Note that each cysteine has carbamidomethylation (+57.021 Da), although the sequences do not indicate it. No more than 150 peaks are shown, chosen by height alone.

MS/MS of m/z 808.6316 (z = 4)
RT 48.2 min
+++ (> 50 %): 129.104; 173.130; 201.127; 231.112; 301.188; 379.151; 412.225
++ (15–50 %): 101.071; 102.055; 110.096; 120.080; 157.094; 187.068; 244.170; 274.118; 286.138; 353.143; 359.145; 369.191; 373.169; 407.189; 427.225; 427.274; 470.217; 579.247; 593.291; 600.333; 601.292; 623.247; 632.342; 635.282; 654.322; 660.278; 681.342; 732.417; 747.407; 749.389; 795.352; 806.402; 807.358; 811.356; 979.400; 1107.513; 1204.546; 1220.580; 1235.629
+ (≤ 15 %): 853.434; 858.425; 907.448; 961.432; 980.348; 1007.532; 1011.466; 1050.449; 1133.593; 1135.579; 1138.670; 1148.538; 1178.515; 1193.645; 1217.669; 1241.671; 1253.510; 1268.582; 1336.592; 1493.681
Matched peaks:
* 244.17 = y2
* 301.19 = y3
* 600.33 = y6
* 747.41 = y7
* 907.45 = y8
* 1107.51 = y10
* 1235.63 = y11
* 979.40 = y17^2
* 201.13 = b2
* 129.10 = y1-H2O
* 412.23 = y4-H2O
* 961.43 = y9-NH3
* 173.13 = a2
* 286.14 = internal-VGE
* 102.06 = immonium E
* 120.08 = immonium F
Proposed peptide: TVVGEFTALLDKCCSAEDKEACFAVEGPK
ID confidence: fairly high
Precursor mass error: +1.2 ppm
Share of listed intensity explained: 40%
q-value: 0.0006
Protein match: Albumin (ALB, P49065)
Residues: 570-598
Order taken from the database: T1-V2, V3-K12, C13-D18, E20-A21, A24-E26, P28-K29

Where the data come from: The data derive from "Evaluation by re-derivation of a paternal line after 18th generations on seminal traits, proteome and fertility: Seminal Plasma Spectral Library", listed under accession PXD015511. Taxonomy: Oryctolagus cuniculus. Conditions of this sample: strain: paternal line R; material: seminal plasma; extract: 1D SDS-PAGE gel slices, in-gel trypsin digest. The digesting enzyme was trypsin. Instrument of acquisition: TripleTOF 5600.